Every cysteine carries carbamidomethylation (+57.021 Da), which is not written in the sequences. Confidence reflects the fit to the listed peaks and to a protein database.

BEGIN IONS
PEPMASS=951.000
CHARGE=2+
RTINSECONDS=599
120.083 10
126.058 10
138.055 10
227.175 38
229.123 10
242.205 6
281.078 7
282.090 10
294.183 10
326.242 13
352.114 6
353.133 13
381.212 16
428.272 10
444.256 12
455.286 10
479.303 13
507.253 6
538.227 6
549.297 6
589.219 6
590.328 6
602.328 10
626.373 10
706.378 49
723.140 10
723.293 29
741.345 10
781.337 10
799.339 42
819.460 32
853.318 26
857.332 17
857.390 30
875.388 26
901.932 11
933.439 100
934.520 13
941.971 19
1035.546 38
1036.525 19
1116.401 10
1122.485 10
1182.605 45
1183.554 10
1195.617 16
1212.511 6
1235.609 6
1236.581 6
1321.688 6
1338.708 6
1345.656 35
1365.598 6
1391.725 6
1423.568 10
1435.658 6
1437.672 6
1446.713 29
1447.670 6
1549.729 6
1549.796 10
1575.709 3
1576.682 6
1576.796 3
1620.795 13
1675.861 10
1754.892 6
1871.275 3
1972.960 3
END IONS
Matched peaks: 381.212 [y3] | 706.378 [y6] | 819.460 [y7] | 1035.546 [y9] | 1182.605 [y10] | 1345.656 [y11] | 1446.713 [y12] | 227.175 [b2] | 326.242 [b3] | 455.286 [b4] | 1195.617 [b10] | 1391.725 [b12] | 1754.892 [b15] | 120.083 [imm F]
Match: LLVETYFTDLPVEAYK
Confidence: almost certain, 99%
Lower-ranked matches: -
Mods: none
Theoretical neutral mass: 1899.9870 Da
Matched intensity: 34%
Bond coverage: 11 of 15
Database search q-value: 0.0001
Neutral mass: 1899.985 Da

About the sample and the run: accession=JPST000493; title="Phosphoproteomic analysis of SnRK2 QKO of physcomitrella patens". The study looks for phosphoproteins that act downstream of SnRK2 protein kinases in abscisic acid (ABA) signalling in the moss Physcomitrella patens. Phosphoproteomes of a SnRK2 quadruple knockout mutant were measured by label-free LC-MS/MS, presumably alongside wild type. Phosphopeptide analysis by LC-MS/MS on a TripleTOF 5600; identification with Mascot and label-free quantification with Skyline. Sample conditions: organism: Physcomitrella patens. The enzyme used for digestion was trypsin. Instrument of acquisition: TripleTOF 5600.